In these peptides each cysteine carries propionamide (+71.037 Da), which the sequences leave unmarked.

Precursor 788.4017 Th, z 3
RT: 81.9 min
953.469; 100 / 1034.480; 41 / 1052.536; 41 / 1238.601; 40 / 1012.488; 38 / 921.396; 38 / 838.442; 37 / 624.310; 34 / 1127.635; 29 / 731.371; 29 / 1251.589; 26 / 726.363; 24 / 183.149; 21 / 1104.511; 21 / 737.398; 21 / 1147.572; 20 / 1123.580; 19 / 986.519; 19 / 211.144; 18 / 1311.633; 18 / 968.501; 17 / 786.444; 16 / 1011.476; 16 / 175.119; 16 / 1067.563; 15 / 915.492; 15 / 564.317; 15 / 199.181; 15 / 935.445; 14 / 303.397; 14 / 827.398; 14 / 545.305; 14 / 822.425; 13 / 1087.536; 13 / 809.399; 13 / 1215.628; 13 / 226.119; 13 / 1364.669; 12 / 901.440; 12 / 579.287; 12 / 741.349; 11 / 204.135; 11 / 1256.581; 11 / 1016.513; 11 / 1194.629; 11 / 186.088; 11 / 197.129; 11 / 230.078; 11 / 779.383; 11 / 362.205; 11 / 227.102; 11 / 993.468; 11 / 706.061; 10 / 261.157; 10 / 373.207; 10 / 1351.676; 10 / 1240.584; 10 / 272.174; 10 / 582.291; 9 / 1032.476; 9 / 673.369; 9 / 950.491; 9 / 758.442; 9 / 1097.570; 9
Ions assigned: 175.119 is y1, 624.310 is y5, 737.398 is y6, 838.442 is y7, 953.469 is y8, 1052.536 is y9, 1123.580 is y10, 1238.601 is y11, 1351.676 is y12, 579.287 is b6, 726.363 is b7, 827.398 is b8, 1012.488 is b10, 1240.584 is b12, 1311.633 is b13, 935.445 is y8-H2O, 731.371 is y13-H2O 2+, 809.399 is b8-H2O, 186.088 is internal-GQ, 362.205 is internal-LFT
First choice: GVHDGLFTGQIDAVDTLNATYR [strong]
Elemental formula: C103H159N29O35
Intensity explained: 44%
Protein: Protein lin-9 homolog (LIN9, Q5TKA1)
Protein positions: 232-253
Precursor neutral mass: 2362.183 Da
Stretches of unproven order: G1-L6, G9-Q10, N18-Y21

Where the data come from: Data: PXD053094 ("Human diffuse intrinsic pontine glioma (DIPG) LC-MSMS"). The analysed material came from Homo sapiens. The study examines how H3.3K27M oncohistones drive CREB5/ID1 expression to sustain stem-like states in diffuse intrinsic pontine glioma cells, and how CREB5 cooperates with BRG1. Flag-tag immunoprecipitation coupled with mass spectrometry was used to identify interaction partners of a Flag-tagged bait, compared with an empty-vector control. Experimental condition: material: anti-Flag immunoprecipitate from whole-cell lysate; extract: Flag affinity pull-down, SDS-PAGE gel bands. Proteins were digested with trypsin. Instrument: Q Exactive HF, HCD.